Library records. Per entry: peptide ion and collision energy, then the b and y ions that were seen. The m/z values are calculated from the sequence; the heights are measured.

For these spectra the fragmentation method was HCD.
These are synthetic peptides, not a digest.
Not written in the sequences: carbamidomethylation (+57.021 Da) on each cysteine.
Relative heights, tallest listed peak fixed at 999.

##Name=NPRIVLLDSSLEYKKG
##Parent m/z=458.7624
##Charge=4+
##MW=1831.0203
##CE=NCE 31
m/z 184.6057 intensité 50 (b3++)
m/z 204.1343 intensité 370 (y2)
m/z 241.1477 intensité 150 (b4++)
m/z 290.6819 intensité 160 (b5++)
m/z 332.2292 intensité 220 (y3)
m/z 347.2239 intensité 100 (b6++)
m/z 368.2041 intensité 360 (b3)
m/z 369.2133 intensité 160 (y6++)
m/z 380.5363 intensité 60 (y10+++)
m/z 412.7292 intensité 190 (y7++)
m/z 456.2453 intensité 599 (y8++)
m/z 481.2881 intensité 859 (b4)
m/z 495.2926 intensité 350 (y4)
m/z 513.7587 intensité 999 (y9++)
m/z 570.3008 intensité 859 (y10++)
m/z 573.3331 intensité 160 (y15+++)
m/z 580.3566 intensité 929 (b5)
m/z 624.3351 intensité 490 (y5)
m/z 626.8428 intensité 260 (y11++)
m/z 693.4406 intensité 509 (b6)
m/z 737.4192 intensité 290 (y6)
m/z 824.4512 intensité 220 (y7)
m/z 911.4833 intensité 240 (y8)
m/z 1026.5103 intensité 310 (y9)
$$$$

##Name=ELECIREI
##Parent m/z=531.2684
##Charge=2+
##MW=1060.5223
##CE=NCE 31
m/z 132.1019 intensité 70 (y1)
m/z 243.1339 intensité 200 (b2)
m/z 345.6838 intensité 50 (y5++)
m/z 417.2456 intensité 629 (y3)
m/z 530.3297 intensité 450 (y4)
m/z 690.3604 intensité 869 (y5)
m/z 801.3923 intensité 230 (b6)
m/z 819.4029 intensité 999 (y6)
m/z 932.4870 intensité 40 (y7)
$$$$

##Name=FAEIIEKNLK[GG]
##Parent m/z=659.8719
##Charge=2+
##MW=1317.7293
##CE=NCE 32
m/z 219.1128 intensité 799 (b2)
m/z 261.1557 intensité 460 (y1)
m/z 348.1554 intensité 999 (b3)
m/z 374.2398 intensité 220 (y2)
m/z 429.7558 intensité 30 (y6++)
m/z 461.2395 intensité 240 (b4)
m/z 486.2979 intensité 30 (y7++)
m/z 488.2827 intensité 180 (y3)
m/z 550.8192 intensité 10 (y8++)
m/z 574.3235 intensité 40 (b5)
m/z 586.3377 intensité 20 (y9++)
m/z 616.3777 intensité 320 (y4)
m/z 703.3661 intensité 20 (b6)
m/z 745.4203 intensité 549 (y5)
m/z 858.5043 intensité 749 (y6)
m/z 945.5040 intensité 70 (b8)
m/z 971.5884 intensité 290 (y7)
m/z 1058.5880 intensité 70 (b9)
m/z 1100.6310 intensité 190 (y8)
m/z 1171.6681 intensité 50 (y9)
$$$$

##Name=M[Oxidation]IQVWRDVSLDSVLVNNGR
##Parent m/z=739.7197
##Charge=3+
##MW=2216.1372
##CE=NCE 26
m/z 175.1190 intensité 110 (y1)
m/z 232.1404 intensité 70 (y2)
m/z 261.1267 intensité 160 (b2)
m/z 336.6930 intensité 50 (y6++)
m/z 346.1833 intensité 40 (y3)
m/z 389.1853 intensité 130 (b3)
m/z 460.2263 intensité 370 (y4)
m/z 473.2342 intensité 100 (b7++)
m/z 488.2537 intensité 150 (b4)
m/z 522.7684 intensité 90 (b8++)
m/z 559.2947 intensité 699 (y5)
m/z 566.2844 intensité 180 (b9++)
m/z 672.3787 intensité 999 (y6)
m/z 674.3331 intensité 80 (b5)
m/z 680.3399 intensité 260 (b11++)
m/z 723.8559 intensité 360 (b12++)
m/z 771.4471 intensité 190 (y7)
m/z 773.3901 intensité 70 (b13++)
m/z 829.9322 intensité 70 (b14++)
m/z 830.4341 intensité 50 (b6)
m/z 858.4792 intensité 270 (y8)
m/z 865.4526 intensité 290 (y15++)
m/z 914.9869 intensité 180 (y16++)
m/z 945.4611 intensité 40 (b7)
m/z 973.5061 intensité 300 (y9)
m/z 979.0161 intensité 509 (y17++)
m/z 993.5093 intensité 70 (b17++)
m/z 1044.5295 intensité 260 (b8)
m/z 1086.5902 intensité 80 (y10)
m/z 1131.5615 intensité 140 (b9)
m/z 1173.6222 intensité 100 (y11)
m/z 1244.6456 intensité 110 (b10)
m/z 1359.6726 intensité 100 (b11)
m/z 1446.7046 intensité 40 (b12)
$$$$

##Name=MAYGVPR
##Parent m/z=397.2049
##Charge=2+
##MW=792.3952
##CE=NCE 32
m/z 175.1190 intensité 70 (y1)
m/z 203.0849 intensité 210 (b2)
m/z 272.1717 intensité 210 (y2)
m/z 296.1661 intensité 30 (y5++)
m/z 366.1482 intensité 20 (b3)
m/z 371.2401 intensité 60 (y3)
m/z 428.2616 intensité 669 (y4)
m/z 591.3250 intensité 999 (y5)
m/z 662.3621 intensité 589 (y6)
$$$$

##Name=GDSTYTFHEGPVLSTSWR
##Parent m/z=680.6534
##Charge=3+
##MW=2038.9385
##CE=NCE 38
m/z 173.0557 intensité 300 (b2)
m/z 175.1190 intensité 340 (y1)
m/z 260.0877 intensité 100 (b3)
m/z 361.1983 intensité 100 (y2)
m/z 448.2303 intensité 200 (y3)
m/z 549.2780 intensité 280 (y4)
m/z 634.8228 intensité 250 (y11++)
m/z 636.3100 intensité 999 (y5)
m/z 708.3569 intensité 40 (y12++)
m/z 749.3940 intensité 669 (y6)
m/z 758.8808 intensité 40 (y13++)
m/z 840.4125 intensité 40 (y14++)
m/z 848.4625 intensité 120 (y7)
m/z 909.3737 intensité 30 (b8)
m/z 945.5153 intensité 350 (y8)
m/z 1002.5367 intensité 889 (y9)
m/z 1038.4163 intensité 20 (b9)
m/z 1095.4377 intensité 40 (b10)
m/z 1131.5793 intensité 559 (y10)
m/z 1268.6382 intensité 140 (y11)
m/z 1291.5590 intensité 10 (b12)
m/z 1415.7067 intensité 40 (y12)
$$$$

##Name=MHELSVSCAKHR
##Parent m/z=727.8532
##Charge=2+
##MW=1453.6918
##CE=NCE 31
m/z 175.1190 intensité 200 (y1)
m/z 269.1067 intensité 999 (b2)
m/z 312.1779 intensité 160 (y2)
m/z 398.1493 intensité 749 (b3)
m/z 511.2333 intensité 200 (b4)
m/z 598.2654 intensité 90 (b5)
m/z 662.3329 intensité 619 (y11++)
m/z 671.3406 intensité 120 (y5)
m/z 697.3338 intensité 210 (b6)
m/z 758.3726 intensité 350 (y6)
m/z 857.4410 intensité 230 (y7)
m/z 944.4731 intensité 629 (y8)
m/z 1057.5571 intensité 500 (y9)
m/z 1186.5997 intensité 799 (y10)
$$$$

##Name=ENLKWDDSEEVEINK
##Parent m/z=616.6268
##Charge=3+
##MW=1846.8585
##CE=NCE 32
m/z 147.1128 intensité 679 (y1)
m/z 243.1396 intensité 110 (b4++)
m/z 244.0928 intensité 290 (b2)
m/z 261.1557 intensité 979 (y2)
m/z 301.6790 intensité 80 (y5++)
m/z 357.1768 intensité 100 (b3)
m/z 374.2398 intensité 529 (y3)
m/z 485.2718 intensité 340 (b4)
m/z 503.2824 intensité 909 (y4)
m/z 602.3508 intensité 999 (y5)
m/z 671.3511 intensité 100 (b5)
m/z 731.3934 intensité 829 (y6)
m/z 746.3517 intensité 100 (y12++)
m/z 786.3781 intensité 130 (b6)
m/z 802.8937 intensité 90 (y13++)
m/z 859.9152 intensité 100 (y14++)
m/z 860.4360 intensité 330 (y7)
m/z 901.4050 intensité 70 (b7)
m/z 947.4680 intensité 140 (y8)
m/z 988.4371 intensité 110 (b8)
m/z 1246.5222 intensité 60 (b10)
m/z 1363.6012 intensité 90 (y11)
$$$$

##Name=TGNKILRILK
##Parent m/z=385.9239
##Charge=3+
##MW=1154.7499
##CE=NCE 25
m/z 147.1128 intensité 241 (y1)
m/z 159.0764 intensité 172 (b2)
m/z 273.1194 intensité 34 (b3)
m/z 321.7367 intensité 34 (y5++)
m/z 378.2787 intensité 138 (y6++)
m/z 392.2454 intensité 172 (b7++)
m/z 442.3262 intensité 207 (y7++)
m/z 448.7874 intensité 241 (b8++)
m/z 499.3477 intensité 413 (y8++)
m/z 505.3295 intensité 310 (b9++)
m/z 527.8584 intensité 999 (y9++)
m/z 529.3820 intensité 34 (y4)
m/z 642.4661 intensité 138 (y5)
m/z 755.5502 intensité 138 (y6)
$$$$

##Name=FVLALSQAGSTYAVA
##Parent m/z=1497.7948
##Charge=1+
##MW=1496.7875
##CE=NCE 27
m/z 247.1441 intensité 130 (b2)
m/z 360.2282 intensité 290 (b3)
m/z 431.2653 intensité 869 (b4)
m/z 544.3494 intensité 659 (b5)
m/z 631.3813 intensité 350 (b6)
m/z 759.4399 intensité 500 (b7)
m/z 830.4771 intensité 999 (b8)
m/z 867.4207 intensité 120 (y9)
m/z 887.4985 intensité 450 (b9)
m/z 974.5306 intensité 310 (b10)
m/z 1075.5782 intensité 130 (b11)
m/z 1309.6787 intensité 320 (b13)
$$$$

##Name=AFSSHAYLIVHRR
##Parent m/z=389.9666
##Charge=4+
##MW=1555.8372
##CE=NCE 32
m/z 175.1190 intensité 280 (y1)
m/z 219.1128 intensité 60 (b2)
m/z 234.6431 intensité 30 (y3++)
m/z 284.1773 intensité 40 (y4++)
m/z 331.2201 intensité 20 (y2)
m/z 340.7194 intensité 30 (y5++)
m/z 388.8965 intensité 569 (y9+++)
m/z 397.2614 intensité 100 (y6++)
m/z 417.9072 intensité 120 (y10+++)
m/z 446.9178 intensité 150 (y11+++)
m/z 468.2790 intensité 50 (y3)
m/z 478.7931 intensité 310 (y7++)
m/z 495.9406 intensité 50 (y12+++)
m/z 514.3116 intensité 999 (y8++)
m/z 567.3474 intensité 50 (y4)
m/z 582.8411 intensité 260 (y9++)
m/z 626.3571 intensité 170 (y10++)
m/z 669.8731 intensité 160 (y11++)
m/z 680.4315 intensité 10 (y5)
m/z 793.5155 intensité 20 (y6)
m/z 956.5789 intensité 10 (y7)
$$$$

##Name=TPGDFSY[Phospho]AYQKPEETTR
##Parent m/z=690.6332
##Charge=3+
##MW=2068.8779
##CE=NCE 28
m/z 175.1190 intensité 38 (y1)
m/z 199.1077 intensité 151 (b2)
m/z 256.1292 intensité 19 (b3)
m/z 366.6798 intensité 113 (y6++)
m/z 371.1561 intensité 94 (b4)
m/z 377.2143 intensité 38 (y3)
m/z 430.7273 intensité 113 (y7++)
m/z 506.2569 intensité 57 (y4)
m/z 518.2245 intensité 19 (b5)
m/z 576.2882 intensité 19 (y9++)
m/z 635.2995 intensité 38 (y5)
m/z 732.3522 intensité 999 (y6)
m/z 776.8376 intensité 377 (y12++)
m/z 848.2863 intensité 19 (b7)
m/z 850.3718 intensité 434 (y13++)
m/z 860.4472 intensité 189 (y7)
m/z 907.8853 intensité 264 (y14++)
m/z 919.3234 intensité 132 (b8)
m/z 936.3960 intensité 811 (y15++)
m/z 984.9224 intensité 113 (y16++)
m/z 988.5058 intensité 57 (y8)
m/z 1082.3867 intensité 57 (b9)
m/z 1151.5691 intensité 38 (y9)
m/z 1210.4452 intensité 94 (b10)
$$$$

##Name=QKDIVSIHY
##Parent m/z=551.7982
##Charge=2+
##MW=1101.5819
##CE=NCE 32
m/z 182.0812 intensité 90 (y1)
m/z 257.1608 intensité 90 (b2)
m/z 319.1401 intensité 999 (y2)
m/z 372.1878 intensité 90 (b3)
m/z 432.2242 intensité 90 (y3)
m/z 461.2613 intensité 160 (b8++)
m/z 485.2718 intensité 60 (b4)
m/z 519.2562 intensité 210 (y4)
m/z 584.3402 intensité 90 (b5)
m/z 618.3246 intensité 170 (y5)
m/z 671.3723 intensité 120 (b6)
m/z 731.4086 intensité 140 (y6)
m/z 784.4564 intensité 400 (b7)
m/z 846.4356 intensité 280 (y7)
m/z 921.5153 intensité 20 (b8)
$$$$

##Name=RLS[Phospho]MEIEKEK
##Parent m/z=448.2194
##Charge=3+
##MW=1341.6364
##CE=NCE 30
m/z 147.1128 intensité 290 (y1)
m/z 270.1924 intensité 519 (b2)
m/z 276.1554 intensité 290 (y2)
m/z 323.6921 intensité 280 (y5++)
m/z 404.2504 intensité 320 (y3)
m/z 533.2930 intensité 999 (y4)
m/z 646.3770 intensité 589 (y5)
m/z 697.2739 intensité 280 (b5)
m/z 775.4196 intensité 140 (y6)
$$$$